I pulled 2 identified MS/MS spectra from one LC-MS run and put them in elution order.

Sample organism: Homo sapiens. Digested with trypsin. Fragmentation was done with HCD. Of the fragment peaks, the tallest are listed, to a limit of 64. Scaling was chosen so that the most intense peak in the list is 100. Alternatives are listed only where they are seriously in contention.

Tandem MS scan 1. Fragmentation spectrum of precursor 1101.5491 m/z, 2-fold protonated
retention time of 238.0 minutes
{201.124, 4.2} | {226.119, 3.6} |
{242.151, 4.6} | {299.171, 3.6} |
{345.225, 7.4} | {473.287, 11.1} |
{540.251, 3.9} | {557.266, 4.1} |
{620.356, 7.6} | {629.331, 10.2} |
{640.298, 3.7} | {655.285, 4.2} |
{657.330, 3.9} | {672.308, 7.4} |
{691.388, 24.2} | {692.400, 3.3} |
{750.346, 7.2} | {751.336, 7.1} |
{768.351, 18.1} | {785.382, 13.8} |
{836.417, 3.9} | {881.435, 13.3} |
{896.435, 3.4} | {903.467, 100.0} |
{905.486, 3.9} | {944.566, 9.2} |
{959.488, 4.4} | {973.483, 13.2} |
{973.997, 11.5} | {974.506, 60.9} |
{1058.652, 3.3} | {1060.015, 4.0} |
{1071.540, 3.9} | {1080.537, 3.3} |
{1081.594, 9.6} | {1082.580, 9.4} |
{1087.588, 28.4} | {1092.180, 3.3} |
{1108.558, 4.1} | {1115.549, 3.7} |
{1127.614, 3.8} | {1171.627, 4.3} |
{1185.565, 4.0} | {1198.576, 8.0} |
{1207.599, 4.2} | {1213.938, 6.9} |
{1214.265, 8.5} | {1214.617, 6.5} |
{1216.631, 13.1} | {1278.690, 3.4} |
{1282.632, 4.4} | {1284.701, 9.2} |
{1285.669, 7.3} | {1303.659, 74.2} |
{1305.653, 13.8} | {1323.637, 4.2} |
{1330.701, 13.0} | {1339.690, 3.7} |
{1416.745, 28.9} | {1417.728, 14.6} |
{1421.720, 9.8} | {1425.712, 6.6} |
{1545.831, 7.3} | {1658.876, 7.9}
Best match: IDLSNNQISELAPDAFQGLR selected as M+1
Probability correct: 90%
Theoretical neutral mass: 2200.1124 Da
Share of listed intensity explained: 60%
Backbone bonds with an ion: 11 of 19
Protein match: Slit homolog 2 protein (SLIT2, O94813)
Position in protein: 329-348
Order not shown by the fragments: I1-N6, P13-D14, G18-R20
Fragment matches: a2 at 201.124, int. QI at 242.151, int. QGL at 299.171, y3 at 345.225, y4 at 473.287, y5 at 620.356, b6-NH3 at 640.298, b6 at 657.330, y6 at 691.388, b7-NH3 at 768.351, b7 at 785.382, b8-NH3 at 881.435, y8 at 903.467, y9 at 974.506, y10 at 1087.588, y11 at 1216.631, y12-H2O at 1285.669, y12 at 1303.659, y13 at 1416.745

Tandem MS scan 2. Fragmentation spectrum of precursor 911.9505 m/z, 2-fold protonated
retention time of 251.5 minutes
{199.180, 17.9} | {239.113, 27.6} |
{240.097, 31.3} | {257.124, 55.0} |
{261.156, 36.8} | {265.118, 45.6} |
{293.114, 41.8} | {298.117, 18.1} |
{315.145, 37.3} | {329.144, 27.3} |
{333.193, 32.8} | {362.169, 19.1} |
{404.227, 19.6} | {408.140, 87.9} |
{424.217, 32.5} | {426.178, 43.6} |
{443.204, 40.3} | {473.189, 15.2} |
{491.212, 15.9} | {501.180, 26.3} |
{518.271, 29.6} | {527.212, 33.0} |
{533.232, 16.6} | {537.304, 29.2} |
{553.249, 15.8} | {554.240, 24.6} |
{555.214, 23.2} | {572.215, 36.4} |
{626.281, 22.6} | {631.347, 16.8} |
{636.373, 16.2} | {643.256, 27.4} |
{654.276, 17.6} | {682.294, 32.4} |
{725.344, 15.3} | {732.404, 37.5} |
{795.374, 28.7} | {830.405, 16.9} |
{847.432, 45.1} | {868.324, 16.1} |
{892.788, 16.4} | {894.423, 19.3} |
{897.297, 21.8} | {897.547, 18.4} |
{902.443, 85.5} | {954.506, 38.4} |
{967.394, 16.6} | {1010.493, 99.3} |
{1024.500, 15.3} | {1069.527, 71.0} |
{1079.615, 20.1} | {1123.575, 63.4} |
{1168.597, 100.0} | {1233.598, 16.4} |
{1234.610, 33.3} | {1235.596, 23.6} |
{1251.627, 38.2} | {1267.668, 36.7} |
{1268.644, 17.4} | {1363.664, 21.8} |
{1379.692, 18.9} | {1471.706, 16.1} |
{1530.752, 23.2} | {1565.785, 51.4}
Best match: QQWQQLYDTLNAWK selected as M+1
Probability correct: 90%
Theoretical neutral mass: 1820.8846 Da
Share of listed intensity explained: 47%
Backbone bonds with an ion: 11 of 13
Protein match: Eukaryotic translation initiation factor 3 subunit M (EIF3M, Q7L2H7)
Position in protein: 345-358
Order not shown by the fragments: W13-K14
Fragment matches: b2-H2O at 239.113, b2-NH3 at 240.097, b2 at 257.124, int. QW at 315.145, y2 at 333.193, y3 at 404.227, y7(2+) at 424.217, b3-NH3 at 426.178, b3 at 443.204, y4 at 518.271, b4-H2O at 553.249, b4-NH3 at 554.240, y5 at 631.347, b5-NH3 at 682.294, y6 at 732.404, b6-NH3 at 795.374, y7-NH3 at 830.405, y7 at 847.432, precursor-H2O(2+) at 902.443, y8 at 1010.493, y9 at 1123.575, y10-NH3 at 1234.610, y10 at 1251.627, y11 at 1379.692, b12-H2O at 1471.706, y12 at 1565.785